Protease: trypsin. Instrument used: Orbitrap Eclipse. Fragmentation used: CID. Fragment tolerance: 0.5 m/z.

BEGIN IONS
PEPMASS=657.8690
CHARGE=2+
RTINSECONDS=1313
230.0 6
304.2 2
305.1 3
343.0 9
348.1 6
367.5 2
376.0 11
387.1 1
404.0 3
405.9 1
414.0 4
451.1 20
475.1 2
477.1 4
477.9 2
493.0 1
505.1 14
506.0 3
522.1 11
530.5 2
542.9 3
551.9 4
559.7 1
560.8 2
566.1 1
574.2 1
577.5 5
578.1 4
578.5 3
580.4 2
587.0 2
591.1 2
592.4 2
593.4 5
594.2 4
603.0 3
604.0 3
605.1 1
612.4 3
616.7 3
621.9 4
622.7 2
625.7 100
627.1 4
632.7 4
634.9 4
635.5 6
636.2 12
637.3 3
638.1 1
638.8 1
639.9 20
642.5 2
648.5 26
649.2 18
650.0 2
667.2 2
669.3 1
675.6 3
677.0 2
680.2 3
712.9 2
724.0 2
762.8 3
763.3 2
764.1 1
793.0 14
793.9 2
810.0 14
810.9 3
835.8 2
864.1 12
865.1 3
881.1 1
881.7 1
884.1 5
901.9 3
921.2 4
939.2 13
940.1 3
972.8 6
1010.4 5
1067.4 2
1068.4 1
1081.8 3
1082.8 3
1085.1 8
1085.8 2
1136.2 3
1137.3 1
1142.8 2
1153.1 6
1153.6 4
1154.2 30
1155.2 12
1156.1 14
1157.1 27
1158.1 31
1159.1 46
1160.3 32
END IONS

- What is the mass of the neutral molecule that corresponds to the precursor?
  Result 1313.723 Da; calc: (m/z − 1.00728) × 2.

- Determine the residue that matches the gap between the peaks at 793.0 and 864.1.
  Difference 71.1, in line with alanine (A) (residue mass 71.0).

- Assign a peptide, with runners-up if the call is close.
  [+42.0106]-NIHVTDAAK[+304.2071] (prob. 90%)

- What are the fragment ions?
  {"451.1": "y1", "522.1": "y2", "793.0": "b7", "864.1": "b8", "505.1": "y2-NH3", "648.5": "parent-H2O²⁺", "793.9": "b7 isotope", "865.1": "b8 isotope"}

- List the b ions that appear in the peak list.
  b7 and b8.

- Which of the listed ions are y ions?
  y1 and y2.

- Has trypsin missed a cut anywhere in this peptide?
  None were missed.

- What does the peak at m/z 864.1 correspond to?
  At m/z 864.1 the ion is b8, which denotes the first 8 residues (NIHVTDAA), charge 1+.